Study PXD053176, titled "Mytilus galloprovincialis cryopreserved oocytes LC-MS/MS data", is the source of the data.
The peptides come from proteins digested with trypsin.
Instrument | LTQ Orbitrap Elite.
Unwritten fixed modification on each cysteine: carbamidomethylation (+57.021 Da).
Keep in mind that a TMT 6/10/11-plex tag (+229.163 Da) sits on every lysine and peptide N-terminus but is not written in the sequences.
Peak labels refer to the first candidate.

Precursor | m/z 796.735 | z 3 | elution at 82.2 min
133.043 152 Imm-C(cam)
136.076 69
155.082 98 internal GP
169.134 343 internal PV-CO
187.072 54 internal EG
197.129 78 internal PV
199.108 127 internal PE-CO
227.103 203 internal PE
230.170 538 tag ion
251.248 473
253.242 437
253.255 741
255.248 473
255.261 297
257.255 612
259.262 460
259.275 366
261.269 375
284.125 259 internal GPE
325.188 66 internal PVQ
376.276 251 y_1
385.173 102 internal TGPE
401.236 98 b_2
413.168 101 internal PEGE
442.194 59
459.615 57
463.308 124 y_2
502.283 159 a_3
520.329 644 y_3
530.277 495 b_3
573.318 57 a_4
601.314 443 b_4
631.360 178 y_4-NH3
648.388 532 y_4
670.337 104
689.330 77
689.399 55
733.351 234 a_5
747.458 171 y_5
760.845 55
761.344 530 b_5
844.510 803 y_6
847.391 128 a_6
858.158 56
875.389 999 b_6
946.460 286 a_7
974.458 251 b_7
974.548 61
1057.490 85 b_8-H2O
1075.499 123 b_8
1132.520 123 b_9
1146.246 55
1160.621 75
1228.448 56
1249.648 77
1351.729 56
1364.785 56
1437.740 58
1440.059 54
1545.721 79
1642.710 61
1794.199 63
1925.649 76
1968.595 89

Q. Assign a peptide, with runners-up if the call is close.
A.
1. GNEACNVTGPEGEPVQGSK (confidence 99%)

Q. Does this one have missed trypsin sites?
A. The peptide contains none.